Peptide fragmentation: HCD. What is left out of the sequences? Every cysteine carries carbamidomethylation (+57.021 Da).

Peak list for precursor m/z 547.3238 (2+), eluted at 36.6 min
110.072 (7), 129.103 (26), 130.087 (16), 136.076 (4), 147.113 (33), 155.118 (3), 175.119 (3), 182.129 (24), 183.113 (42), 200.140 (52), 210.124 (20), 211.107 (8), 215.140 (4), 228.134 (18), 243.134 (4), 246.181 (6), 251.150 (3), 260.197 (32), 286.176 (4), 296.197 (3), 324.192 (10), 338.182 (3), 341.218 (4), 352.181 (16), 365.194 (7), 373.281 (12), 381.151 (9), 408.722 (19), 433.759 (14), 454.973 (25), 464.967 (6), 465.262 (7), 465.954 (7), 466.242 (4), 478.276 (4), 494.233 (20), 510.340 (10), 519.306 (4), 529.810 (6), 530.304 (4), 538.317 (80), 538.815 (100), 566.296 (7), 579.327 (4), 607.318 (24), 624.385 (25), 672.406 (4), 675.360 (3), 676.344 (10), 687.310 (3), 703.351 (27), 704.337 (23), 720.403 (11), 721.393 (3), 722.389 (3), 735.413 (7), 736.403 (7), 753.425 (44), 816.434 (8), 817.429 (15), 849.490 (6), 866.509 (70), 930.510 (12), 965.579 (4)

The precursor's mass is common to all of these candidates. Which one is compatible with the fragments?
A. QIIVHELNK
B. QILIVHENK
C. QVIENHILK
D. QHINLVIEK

The answer is C. Match counts for b and y ions: 3 for A, 2 for B, 11 for C and 2 for D.

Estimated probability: 0.99
Marked peaks:
147.113: y1 +K
260.197: y2 +L
373.281: y3 +I
510.340: y4 +H
624.385: y5 +N
753.425: y6 +E
866.509: y7 +I
433.759: y7^2
965.579: y8 +V
228.134: b2 +QV
341.218: b3 +I
129.103: y1-H2O
130.087: y1-NH3
735.413: y6-H2O
736.403: y6-NH3
849.490: y7-NH3
210.124: b2-H2O
211.107: b2-NH3
324.192: b3-NH3
566.296: b5-H2O
703.351: b6-H2O
704.337: b6-NH3
352.181: b6-H2O^2
816.434: b7-H2O
408.722: b7-H2O^2
930.510: b8-NH3
465.262: b8-H2O^2
200.140: a2
538.317: prec-H2O^2
215.140: IE-CO internal
243.134: IE internal
251.150: HI internal
365.194: NHI internal
381.151: ENH internal
478.276: NHIL internal
494.233: IENH internal
110.072: H immonium
538.815: prec-H2O^2 isotope